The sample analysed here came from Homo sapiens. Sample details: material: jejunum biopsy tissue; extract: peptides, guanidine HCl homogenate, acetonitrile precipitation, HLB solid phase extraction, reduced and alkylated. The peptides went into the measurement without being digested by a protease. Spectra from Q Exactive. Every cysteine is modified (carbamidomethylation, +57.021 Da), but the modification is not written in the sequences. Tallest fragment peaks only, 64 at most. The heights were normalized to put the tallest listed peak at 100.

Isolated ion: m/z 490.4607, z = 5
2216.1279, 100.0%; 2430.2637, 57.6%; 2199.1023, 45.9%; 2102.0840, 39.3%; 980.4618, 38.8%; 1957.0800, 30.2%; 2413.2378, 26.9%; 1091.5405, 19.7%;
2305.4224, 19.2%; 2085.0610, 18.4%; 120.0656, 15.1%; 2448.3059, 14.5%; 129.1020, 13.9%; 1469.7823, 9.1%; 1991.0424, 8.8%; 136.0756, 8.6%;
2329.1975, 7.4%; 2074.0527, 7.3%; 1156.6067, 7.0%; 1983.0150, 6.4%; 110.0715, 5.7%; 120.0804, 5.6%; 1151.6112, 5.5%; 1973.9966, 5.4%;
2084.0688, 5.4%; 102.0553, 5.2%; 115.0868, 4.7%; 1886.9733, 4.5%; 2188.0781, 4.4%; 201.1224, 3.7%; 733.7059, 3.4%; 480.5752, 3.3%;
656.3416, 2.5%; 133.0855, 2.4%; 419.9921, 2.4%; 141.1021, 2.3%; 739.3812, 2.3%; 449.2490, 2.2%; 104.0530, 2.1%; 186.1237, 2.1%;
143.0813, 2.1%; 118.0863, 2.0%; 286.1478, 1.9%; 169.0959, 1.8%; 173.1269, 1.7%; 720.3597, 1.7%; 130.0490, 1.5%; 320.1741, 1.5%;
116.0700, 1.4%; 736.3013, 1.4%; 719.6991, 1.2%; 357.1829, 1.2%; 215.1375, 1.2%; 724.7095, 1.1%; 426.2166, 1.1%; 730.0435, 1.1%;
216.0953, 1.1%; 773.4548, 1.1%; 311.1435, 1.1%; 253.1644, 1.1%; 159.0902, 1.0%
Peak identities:
ion	m/z
y1	120.0656
b1	130.0490
b2	286.1478
b6²⁺	357.1829
b8²⁺	449.2490
b15	1886.9733
b16	1973.9966
b17	2102.0840
b18	2216.1279
b18³⁺	739.3812
b19	2329.1975
y2-H2O	215.1375
y19-NH3²⁺	1151.6112
b10-NH3	1156.6067
b17-H2O	2084.0688
b17-NH3	2085.0610
b18-NH3	2199.1023
a1	102.0553
SQ internal	216.0953
immonium H	110.0715
immonium Y	136.0756
Candidate: (+42.01)-SRPSSRAIYLHRKEYSQNLT, probability 90%
Calculated monoisotopic mass: 2447.2670 Da
Share of listed intensity explained: 48%
Bonds covered: 9 of 19
Source protein: Epidermal growth factor receptor kinase substrate 8-like protein 3 (EPS8L3, Q8TE67)
Position in protein: 2-21
Taxon: Homo sapiens